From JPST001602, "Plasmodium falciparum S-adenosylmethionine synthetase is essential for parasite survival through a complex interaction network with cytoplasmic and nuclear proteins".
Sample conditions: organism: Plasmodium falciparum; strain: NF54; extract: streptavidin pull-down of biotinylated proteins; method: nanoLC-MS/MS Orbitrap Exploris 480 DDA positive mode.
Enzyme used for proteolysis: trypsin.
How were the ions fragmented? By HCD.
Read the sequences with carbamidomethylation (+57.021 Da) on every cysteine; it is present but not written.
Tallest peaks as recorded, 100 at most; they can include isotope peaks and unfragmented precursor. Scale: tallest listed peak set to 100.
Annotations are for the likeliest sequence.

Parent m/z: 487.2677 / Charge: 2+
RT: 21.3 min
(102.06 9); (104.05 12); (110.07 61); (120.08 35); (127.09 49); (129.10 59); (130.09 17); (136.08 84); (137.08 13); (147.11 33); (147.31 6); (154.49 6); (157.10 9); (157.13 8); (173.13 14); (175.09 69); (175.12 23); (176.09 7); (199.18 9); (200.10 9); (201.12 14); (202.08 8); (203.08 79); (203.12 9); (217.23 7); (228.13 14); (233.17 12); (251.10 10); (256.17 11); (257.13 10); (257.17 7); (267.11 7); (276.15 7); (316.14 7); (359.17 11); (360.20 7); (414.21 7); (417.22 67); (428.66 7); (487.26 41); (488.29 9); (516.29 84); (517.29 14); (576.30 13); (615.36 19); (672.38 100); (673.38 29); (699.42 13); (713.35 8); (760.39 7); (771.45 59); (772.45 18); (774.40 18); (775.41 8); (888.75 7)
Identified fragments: y8 at 672.38, y6 at 516.29, b2 at 203.08, a2 at 175.09, y5 at 417.22, y9 at 771.45, VG-CO internal at 129.10, y8 M+1 at 673.38, y1 at 175.12, y7 at 615.36, y9 M+1 at 772.45, VGA internal at 228.13, y6 M+1 at 517.29, imm(M) at 104.05, b4 at 359.17, VGV internal at 256.17, VG internal at 157.10, y4 at 360.20, a2 M+1 at 176.09
Putative IDs:
- AMVGVVGAGGR (99%)
Modifications: none; Formula: C40H72N14O12S; Mass error: +3.5 ppm; Bond coverage: 7 of 10; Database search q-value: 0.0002; Neutral mass: 972.521 Da; Order not shown by the fragments: A1-M2, A8-G10